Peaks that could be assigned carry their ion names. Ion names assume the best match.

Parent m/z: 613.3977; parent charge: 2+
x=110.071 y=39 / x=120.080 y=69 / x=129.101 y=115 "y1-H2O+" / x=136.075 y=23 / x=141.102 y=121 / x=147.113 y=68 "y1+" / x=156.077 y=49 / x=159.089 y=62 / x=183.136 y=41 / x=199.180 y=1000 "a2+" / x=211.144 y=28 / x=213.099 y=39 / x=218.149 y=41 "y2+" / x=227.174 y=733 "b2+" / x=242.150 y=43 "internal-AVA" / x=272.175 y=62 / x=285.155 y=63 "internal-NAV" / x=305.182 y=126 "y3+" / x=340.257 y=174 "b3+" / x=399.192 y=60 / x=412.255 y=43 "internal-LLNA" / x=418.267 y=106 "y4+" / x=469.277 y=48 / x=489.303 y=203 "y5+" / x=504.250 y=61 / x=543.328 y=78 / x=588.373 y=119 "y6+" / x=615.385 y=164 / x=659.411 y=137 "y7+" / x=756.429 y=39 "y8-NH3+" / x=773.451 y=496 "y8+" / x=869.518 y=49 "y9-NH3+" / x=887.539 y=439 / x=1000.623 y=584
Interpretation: LILLNAVALSAK, probability 0.99
Modifications: none; Intensity explained: 64%; Cleavages seen: 10 of 11; Residues the ladder does not order: none

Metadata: Protease for the digest: trypsin.